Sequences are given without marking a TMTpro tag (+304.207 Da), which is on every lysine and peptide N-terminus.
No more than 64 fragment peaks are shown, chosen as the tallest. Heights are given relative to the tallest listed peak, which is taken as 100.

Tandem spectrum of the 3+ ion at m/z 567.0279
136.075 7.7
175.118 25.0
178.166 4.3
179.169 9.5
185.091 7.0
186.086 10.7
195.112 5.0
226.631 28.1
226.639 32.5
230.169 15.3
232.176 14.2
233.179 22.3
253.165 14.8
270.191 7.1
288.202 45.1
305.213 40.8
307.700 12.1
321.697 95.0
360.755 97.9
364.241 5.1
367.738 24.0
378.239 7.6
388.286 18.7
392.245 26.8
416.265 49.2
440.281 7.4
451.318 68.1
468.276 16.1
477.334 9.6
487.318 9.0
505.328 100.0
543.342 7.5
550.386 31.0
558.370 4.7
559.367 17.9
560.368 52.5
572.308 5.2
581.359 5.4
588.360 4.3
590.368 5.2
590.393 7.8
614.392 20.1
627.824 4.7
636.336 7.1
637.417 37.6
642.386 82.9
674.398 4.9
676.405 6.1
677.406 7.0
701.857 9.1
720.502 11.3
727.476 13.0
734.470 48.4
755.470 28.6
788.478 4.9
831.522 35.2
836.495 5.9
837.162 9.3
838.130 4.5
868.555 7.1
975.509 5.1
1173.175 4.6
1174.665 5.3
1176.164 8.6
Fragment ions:
451.318	y1
550.386	y2
637.417	y3
734.470	y4
367.738	y4^2
831.522	y5
416.265	y5^2
392.245	b1
505.328	b2
642.386	b3
321.697	b3^2
755.470	b4
378.239	b4^2
868.555	b5
487.318	b2-H2O
477.334	a2
614.392	a3
727.476	a4
185.091	PS internal
195.112	PP internal
305.213	tag ion
Possible identities:
1. SIHILPPSVK (99%)
Mods: only the fixed ones; Calculated mass: 1698.0689 Da; Precursor mass error: -4.1 ppm; Explained intensity: 55%; Bond coverage: 9 of 9; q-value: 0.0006; Protein: Leucine-rich repeat protein SHOC-2 (Shoc2, O88520); Residues the ladder does not order: none

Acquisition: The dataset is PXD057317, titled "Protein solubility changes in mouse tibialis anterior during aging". Source organism: Mus musculus. Sample conditions: material: tibialis anterior muscle; fraction: 30. Proteolysis was carried out with trypsin. The spectra come from Orbitrap Exploris 480, and fragmentation was by HCD.